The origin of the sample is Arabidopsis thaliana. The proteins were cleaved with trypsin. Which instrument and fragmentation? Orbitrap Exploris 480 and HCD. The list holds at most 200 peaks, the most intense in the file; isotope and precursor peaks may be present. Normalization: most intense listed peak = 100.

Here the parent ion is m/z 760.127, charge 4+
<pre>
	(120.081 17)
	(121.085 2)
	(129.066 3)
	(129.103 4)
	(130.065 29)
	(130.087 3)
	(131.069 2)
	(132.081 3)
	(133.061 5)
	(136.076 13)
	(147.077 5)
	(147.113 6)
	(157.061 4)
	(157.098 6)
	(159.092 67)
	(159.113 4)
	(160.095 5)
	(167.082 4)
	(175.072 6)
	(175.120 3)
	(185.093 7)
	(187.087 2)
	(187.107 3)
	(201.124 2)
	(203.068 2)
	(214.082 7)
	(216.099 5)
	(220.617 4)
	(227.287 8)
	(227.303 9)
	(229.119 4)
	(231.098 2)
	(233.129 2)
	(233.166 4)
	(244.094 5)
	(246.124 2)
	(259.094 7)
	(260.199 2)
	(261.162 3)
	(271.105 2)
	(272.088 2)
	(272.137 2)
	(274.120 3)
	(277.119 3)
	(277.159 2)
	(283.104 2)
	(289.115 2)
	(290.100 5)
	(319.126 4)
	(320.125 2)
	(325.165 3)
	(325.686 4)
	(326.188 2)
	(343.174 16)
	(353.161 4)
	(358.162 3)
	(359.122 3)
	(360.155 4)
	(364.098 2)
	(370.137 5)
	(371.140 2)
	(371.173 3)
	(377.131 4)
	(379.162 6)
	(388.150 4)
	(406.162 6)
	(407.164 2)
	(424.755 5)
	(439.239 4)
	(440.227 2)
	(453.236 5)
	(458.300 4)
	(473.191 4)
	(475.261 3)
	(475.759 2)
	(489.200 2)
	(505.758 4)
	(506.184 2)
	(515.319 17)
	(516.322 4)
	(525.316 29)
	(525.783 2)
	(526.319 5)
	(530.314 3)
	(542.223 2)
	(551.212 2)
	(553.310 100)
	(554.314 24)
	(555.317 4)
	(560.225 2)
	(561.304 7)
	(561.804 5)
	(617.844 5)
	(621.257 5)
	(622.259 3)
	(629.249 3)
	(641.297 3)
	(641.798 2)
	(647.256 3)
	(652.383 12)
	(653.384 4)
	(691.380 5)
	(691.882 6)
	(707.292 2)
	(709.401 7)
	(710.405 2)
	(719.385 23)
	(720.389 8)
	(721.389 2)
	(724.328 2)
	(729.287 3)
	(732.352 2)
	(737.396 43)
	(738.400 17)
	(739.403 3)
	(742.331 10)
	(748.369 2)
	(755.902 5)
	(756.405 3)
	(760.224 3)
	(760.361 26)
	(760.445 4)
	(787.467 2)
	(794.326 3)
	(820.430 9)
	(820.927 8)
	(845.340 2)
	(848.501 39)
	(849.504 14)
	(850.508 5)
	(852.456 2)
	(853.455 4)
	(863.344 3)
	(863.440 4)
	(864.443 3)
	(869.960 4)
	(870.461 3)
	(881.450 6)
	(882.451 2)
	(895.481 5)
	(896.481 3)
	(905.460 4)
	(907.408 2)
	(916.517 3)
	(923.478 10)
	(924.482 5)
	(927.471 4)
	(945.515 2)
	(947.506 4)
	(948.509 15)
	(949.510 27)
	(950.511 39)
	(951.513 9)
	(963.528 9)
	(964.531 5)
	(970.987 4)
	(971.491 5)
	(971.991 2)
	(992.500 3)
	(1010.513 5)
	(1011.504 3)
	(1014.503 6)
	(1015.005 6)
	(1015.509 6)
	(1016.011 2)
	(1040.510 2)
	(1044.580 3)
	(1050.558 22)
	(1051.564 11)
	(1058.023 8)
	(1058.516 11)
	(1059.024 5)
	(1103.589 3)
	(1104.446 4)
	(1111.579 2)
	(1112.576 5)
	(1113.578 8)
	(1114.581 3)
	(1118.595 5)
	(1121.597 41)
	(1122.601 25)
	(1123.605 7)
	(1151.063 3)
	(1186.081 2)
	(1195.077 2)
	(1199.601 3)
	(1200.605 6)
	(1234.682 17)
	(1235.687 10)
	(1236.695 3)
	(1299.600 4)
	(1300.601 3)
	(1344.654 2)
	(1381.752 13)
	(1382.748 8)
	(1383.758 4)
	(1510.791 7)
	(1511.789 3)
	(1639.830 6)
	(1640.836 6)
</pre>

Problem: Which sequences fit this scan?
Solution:
1. RDAPLPSWSSSDVEEFIASDPVHGPTLK | 0.99

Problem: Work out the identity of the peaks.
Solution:
b5: 553.310
W immonium: 159.092
b7: 737.396
y11: 1121.597
y8: 848.501
a5: 525.316
y11 iso1: 1122.601
b5 iso1: 554.314
b7-H2O: 719.385
y10: 1050.558
F immonium: 120.081
y12: 1234.682
y5: 515.319
b7 iso1: 738.400
b3: 343.174
y8 iso1: 849.504
y13: 1381.752
y6: 652.383
y10 iso1: 1051.564
y20²⁺ iso1: 1058.516
y12 iso1: 1235.687
b8: 923.478
y9: 963.528
y15²⁺: 820.430
y15²⁺ iso1: 820.927
y13 iso1: 1382.748
y20²⁺: 1058.023
b7-H2O iso1: 720.389
y11²⁺: 561.304
internal-EE: 259.094
internal-PS: 185.093
y14: 1510.791
a7: 709.401
y11 iso2: 1123.605
internal-SS: 175.072
y13²⁺ iso1: 691.882
y19²⁺ iso2: 1015.509
internal-PS-CO: 157.098
y19²⁺ iso1: 1015.005
y15 iso1: 1640.836
internal-EEF: 406.162
y19²⁺: 1014.503
y15: 1639.830
y1: 147.113
y12²⁺: 617.844
y13²⁺: 691.380
y11²⁺ iso1: 561.804
y8²⁺: 424.755
a8: 895.481
y9 iso1: 964.531
W immonium iso1: 160.095
a5 iso1: 526.319
y14²⁺: 755.902
b8 iso1: 924.482
b8-H2O²⁺: 453.236
b9: 1010.513
internal-SSD: 290.100
y8 iso2: 850.508
y20²⁺ iso2: 1059.024
internal-SS-CO: 147.077
y18²⁺ iso1: 971.491
b12: 1299.600
internal-SSSD: 377.131
y18²⁺: 970.987
internal-DVEE: 473.191
b9²⁺: 505.758
internal-EEF-H2O: 388.150
y17²⁺: 927.471
b6²⁺: 325.686
y16²⁺: 869.960
internal-SS-H2O: 157.061
internal-VE: 229.119
b8-H2O: 905.460
b5 iso2: 555.317
y1-H2O: 129.103
internal-PS-H2O: 167.082
y4: 458.300
y5 iso1: 516.322
b4²⁺: 220.617
y13 iso2: 1383.758
internal-PSW-H2O: 353.161
internal-FI-CO: 233.166
y6 iso1: 653.384
b12-H2O²⁺: 641.297
y16²⁺ iso1: 870.461
y14 iso1: 1511.789
internal-PSW: 371.173
y14²⁺ iso1: 756.405
y1-NH3: 130.087
b9-H2O: 992.500
b3-H2O: 325.165
internal-VEE: 358.162
internal-EF: 277.119
internal-SW: 274.120
a8 iso1: 896.481
y21²⁺: 1151.063
y12 iso2: 1236.695
b12 iso1: 1300.601
internal-FI: 261.162
y11-H2O: 1103.589
b7 iso2: 739.403
a7 iso1: 710.405
y9-H2O: 945.515
internal-EEF iso1: 407.164
b5²⁺: 277.159
y2: 260.199
b4: 440.227
internal-SD: 203.068
b2: 272.137
b12-H2O²⁺ iso1: 641.798
b6²⁺ iso1: 326.188
internal-SSD-H2O: 272.088
y10²⁺: 525.783
F immonium iso1: 121.085
y19²⁺ iso3: 1016.011
b7-H2O iso2: 721.389
internal-EE-CO: 231.098
y18²⁺ iso2: 971.991
internal-SW-CO: 246.124
internal-VE-CO: 201.124

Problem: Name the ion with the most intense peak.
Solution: m/z 553.310, ion b5, the first 5 residues (RDAPL), charge 1+.

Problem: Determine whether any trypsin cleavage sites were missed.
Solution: The chain stayed uncut after R1, which makes 1.